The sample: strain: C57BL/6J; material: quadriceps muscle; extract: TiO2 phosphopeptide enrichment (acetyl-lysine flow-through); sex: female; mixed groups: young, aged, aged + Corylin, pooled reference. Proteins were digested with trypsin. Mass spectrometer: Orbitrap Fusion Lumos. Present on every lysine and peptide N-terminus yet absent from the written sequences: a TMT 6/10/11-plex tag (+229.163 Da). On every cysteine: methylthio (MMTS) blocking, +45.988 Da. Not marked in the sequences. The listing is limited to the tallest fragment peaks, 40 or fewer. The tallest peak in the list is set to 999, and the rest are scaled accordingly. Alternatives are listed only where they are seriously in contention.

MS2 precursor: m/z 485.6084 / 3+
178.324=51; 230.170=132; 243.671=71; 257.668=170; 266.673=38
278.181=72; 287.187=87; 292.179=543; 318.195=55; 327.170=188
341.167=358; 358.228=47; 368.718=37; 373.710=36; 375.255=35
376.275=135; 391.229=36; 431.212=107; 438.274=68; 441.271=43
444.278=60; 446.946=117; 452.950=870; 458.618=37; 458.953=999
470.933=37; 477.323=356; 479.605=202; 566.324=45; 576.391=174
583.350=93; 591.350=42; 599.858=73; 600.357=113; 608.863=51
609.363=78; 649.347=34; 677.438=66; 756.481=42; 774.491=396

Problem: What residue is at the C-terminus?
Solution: The residue is lysine (K).

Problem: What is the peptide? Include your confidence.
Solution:
1) QRS[Phospho]PTVTK: firm

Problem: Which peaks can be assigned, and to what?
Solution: 230.170 = tag ion | 257.668 = b(2)(2+) | 292.179 = b(3)-98(2+) | 341.167 = b(3)(2+) | 358.228 = b(1) | 376.275 = y(1) | 391.229 = b(5)-98(2+) | 431.212 = b(5)-18(2+) | 452.950 = precursor-98(3+) | 477.323 = y(2) | 479.605 = precursor-18(3+) | 576.391 = y(3) | 583.350 = b(3)-98 | 677.438 = y(4) | 756.481 = y(5)-18 | 774.491 = y(5)

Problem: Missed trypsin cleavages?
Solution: 1, located after R2.